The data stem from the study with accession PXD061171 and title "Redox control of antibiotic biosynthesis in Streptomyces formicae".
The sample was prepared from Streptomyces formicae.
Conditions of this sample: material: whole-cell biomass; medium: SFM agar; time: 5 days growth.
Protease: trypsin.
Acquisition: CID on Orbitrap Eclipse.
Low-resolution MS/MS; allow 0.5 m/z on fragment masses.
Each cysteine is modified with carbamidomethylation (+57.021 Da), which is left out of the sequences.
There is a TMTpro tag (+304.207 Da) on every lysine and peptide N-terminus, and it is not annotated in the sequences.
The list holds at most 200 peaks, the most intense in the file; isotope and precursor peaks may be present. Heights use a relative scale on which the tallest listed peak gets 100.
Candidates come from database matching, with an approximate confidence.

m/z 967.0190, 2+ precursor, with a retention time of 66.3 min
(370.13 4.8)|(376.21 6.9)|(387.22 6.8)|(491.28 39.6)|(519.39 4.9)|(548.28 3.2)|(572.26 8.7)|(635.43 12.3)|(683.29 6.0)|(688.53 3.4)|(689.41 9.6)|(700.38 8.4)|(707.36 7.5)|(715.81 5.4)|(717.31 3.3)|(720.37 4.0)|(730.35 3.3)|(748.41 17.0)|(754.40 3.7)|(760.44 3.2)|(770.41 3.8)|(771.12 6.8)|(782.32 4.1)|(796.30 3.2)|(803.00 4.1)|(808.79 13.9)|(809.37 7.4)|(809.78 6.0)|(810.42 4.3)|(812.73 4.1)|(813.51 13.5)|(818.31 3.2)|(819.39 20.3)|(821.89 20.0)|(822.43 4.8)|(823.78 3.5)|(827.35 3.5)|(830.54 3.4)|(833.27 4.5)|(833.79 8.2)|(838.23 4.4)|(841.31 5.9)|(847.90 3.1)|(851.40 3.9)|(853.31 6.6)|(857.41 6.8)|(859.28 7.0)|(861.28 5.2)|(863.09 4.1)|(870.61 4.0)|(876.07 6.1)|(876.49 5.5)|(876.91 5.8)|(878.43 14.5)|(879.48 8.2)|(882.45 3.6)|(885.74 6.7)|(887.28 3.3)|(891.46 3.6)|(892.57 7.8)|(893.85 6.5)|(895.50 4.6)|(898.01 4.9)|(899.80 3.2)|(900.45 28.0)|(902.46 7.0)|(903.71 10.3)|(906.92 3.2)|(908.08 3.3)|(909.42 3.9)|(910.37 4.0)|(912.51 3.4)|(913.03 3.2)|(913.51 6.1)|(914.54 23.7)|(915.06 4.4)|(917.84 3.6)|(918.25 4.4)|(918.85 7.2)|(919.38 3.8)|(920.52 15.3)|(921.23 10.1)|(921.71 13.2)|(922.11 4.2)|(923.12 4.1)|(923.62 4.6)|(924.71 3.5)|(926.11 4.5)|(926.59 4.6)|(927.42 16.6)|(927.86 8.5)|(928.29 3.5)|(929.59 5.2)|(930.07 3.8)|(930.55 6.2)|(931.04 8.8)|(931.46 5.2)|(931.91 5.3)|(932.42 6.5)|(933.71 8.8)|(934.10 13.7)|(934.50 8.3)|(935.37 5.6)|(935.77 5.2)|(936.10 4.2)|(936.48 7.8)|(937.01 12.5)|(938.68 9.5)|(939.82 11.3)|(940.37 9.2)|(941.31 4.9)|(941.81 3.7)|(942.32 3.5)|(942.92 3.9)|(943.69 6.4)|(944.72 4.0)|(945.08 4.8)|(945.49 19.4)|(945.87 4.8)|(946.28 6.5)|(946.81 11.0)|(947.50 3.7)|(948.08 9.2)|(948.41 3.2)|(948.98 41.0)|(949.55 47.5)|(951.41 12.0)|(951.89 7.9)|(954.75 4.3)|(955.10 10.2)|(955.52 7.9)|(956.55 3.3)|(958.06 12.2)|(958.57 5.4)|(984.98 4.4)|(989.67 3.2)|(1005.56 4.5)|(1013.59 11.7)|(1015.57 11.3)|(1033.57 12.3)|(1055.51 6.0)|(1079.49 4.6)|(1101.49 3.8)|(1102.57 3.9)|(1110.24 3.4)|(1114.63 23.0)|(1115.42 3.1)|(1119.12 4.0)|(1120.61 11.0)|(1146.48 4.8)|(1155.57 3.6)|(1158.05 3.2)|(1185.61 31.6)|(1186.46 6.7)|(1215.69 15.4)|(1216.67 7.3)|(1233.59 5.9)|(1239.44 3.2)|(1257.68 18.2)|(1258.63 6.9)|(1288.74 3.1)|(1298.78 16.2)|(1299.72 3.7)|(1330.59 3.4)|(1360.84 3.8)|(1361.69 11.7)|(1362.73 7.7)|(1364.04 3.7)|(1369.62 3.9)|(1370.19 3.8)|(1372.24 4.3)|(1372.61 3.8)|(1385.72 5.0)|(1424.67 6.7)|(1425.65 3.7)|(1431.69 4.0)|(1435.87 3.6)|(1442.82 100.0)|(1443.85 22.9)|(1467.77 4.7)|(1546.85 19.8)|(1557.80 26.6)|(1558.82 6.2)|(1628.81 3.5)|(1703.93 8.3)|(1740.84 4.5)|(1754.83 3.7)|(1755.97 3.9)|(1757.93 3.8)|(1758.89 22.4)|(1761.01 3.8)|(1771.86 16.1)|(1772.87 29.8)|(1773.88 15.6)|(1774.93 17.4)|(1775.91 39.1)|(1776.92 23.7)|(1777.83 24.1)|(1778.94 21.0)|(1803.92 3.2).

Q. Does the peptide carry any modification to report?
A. No.

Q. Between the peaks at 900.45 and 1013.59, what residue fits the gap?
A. Gap of 113.14 observed, consistent with residue mass 113.08 for leucine or isoleucine (L/I).

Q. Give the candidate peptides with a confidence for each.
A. ADGSLATLSIQGQPDR
Posterior probability: 99%
Runners-up: -

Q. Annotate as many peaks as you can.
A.
- 387.22: y3
- 572.26: y5
- 700.38: y6
- 813.51: y7
- 900.45: y8
- 1013.59: y9
- 1114.63: y10
- 1185.61: y11
- 1298.78: y12
- 1385.72: y13
- 1442.82: y14
- 1557.80: y15
- 376.21: b1
- 491.28: b2
- 548.28: b3
- 635.43: b4
- 748.41: b5
- 819.39: b6
- 920.52: b7
- 1033.57: b8
- 1120.61: b9
- 1361.69: b11
- 1546.85: b13
- 1758.89: b15
- 370.13: y3-NH3
- 683.29: y6-NH3
- 882.45: y8-H2O
- 730.35: b5-H2O
- 902.46: b7-H2O
- 1015.57: b8-H2O
- 1102.57: b9-H2O
- 1215.69: b10-H2O
- 892.57: a7
- 958.06: precursor-H2O 2+
- 1186.46: y11 iso1
- 1216.67: b10-H2O iso1
- 1299.72: y12 iso1
- 1362.73: b11 iso1
- 1443.85: y14 iso1
- 1558.82: y15 iso1

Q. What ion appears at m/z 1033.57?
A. m/z 1033.57 is labelled b8, which refers to the first 8 residues (ADGSLATL), charge 1+.